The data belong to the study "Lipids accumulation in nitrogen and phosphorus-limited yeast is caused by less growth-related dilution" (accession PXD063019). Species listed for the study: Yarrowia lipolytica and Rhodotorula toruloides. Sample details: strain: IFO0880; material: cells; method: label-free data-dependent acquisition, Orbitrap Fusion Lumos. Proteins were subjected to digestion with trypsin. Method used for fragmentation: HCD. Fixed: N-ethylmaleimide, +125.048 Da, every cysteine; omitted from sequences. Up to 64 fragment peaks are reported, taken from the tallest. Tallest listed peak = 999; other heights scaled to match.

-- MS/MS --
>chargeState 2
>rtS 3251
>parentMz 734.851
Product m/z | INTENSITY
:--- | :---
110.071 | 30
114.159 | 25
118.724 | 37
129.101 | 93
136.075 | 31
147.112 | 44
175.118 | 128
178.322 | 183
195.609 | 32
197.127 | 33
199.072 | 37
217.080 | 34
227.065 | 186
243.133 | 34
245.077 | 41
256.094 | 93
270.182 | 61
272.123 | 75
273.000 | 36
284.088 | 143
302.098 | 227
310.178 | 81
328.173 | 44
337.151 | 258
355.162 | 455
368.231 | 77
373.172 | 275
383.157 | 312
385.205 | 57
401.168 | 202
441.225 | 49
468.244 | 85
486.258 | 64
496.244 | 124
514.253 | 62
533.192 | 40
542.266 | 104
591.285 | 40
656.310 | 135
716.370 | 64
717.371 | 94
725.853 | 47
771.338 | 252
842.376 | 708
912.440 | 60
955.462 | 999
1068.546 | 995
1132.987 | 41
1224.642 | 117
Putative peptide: EDGVILADNTMYK
Confidence: 99%
Elemental formula: C63H101N15O23S
Monoisotopic mass: 1467.6915 Da
Explained intensity: 73%
Backbone bonds with an ion: 10 of 12
From protein: BY PROTMAP: gi|472581683|gb|EMS19406.1| caffeoyl-CoA O-methyltransferase [Rhodosporidium toruloides NP11] gi|647398354|emb|CDR42192.1| RHTO0S06e10792g1_1 [Rhodosporidium toruloides] (FGENESH: predicted gene_3.612, A0A0K3CCN9)
Position in protein: 225-237
Organism: Rhodotorula toruloides
Neutral mass: 1467.687 Da
Order not fixed by the main ion series: E1-D2, T10-M11
Ions assigned: 147.112 y1, 310.178 y2, 542.266 y4, 656.310 y5, 771.338 y6, 842.376 y7, 955.462 y8, 1068.546 y9, 1224.642 y11, 245.077 b2, 302.098 b3, 401.168 b4, 514.253 b5, 129.101 y1-H2O, 227.065 b2-H2O, 284.088 b3-H2O, 383.157 b4-H2O, 496.244 b5-H2O, 217.080 a2, 373.172 a4, 486.258 a5, 725.853 p-H2O 2+, 270.182 int GVI, 272.123 int DGV, 136.075 imm. Y